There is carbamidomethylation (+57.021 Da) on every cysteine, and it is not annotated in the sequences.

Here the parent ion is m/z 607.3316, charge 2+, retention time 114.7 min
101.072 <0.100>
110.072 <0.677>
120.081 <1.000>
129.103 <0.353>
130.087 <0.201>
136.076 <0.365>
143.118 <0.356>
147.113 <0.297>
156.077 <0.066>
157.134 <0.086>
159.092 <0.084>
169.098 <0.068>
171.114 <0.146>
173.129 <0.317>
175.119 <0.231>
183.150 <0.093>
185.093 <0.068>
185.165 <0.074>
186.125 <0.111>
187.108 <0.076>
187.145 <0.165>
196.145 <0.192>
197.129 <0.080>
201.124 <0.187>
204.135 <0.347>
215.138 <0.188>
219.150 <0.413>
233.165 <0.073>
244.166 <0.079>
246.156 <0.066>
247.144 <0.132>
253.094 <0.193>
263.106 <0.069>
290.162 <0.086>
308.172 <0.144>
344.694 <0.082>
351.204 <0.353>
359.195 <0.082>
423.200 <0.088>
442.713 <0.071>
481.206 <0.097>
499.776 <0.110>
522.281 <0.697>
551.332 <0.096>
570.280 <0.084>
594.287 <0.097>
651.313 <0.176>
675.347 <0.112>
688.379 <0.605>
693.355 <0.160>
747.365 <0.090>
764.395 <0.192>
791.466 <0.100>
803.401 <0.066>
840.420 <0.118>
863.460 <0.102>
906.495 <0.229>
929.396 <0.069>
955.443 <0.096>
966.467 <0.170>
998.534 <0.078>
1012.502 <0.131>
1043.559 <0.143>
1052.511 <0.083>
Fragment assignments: 120.081 immonium F, 522.281 y_9²⁺, 110.072 immonium H, 219.150 int VF-CO, 143.118 a_2, 351.204 y_3, 129.103 y_1-H2O, 204.135 y_2, 147.113 y_1, 906.495 y_8, 130.087 y_1-NH3, 253.094 int HD, 764.395 b_7, 651.313 b_6, 171.114 b_2, 308.172 b_3, 1043.559 y_9, 247.144 int VF, 186.125 y_2-H2O, 863.460 b_8, 791.466 y_7, 481.206 int HDLD, 423.200 b_4, 290.162 b_3-H2O, 187.108 y_2-NH3
Assignment: AVHDLDIVFGK
Reliability: confident
Could also be: none in contention
Modifications: none | Monoisotopic mass: 1212.6503 Da | Share of listed intensity explained: 57% | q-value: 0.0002 | Observed mass: 1212.649 Da | Peptide ends: one end was not made by the enzyme

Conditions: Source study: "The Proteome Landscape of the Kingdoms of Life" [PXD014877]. The sample: organism: Gallus gallus; fraction: high-pH fraction 7. Protease for the digest: trypsin. Acquisition: HCD on Q Exactive.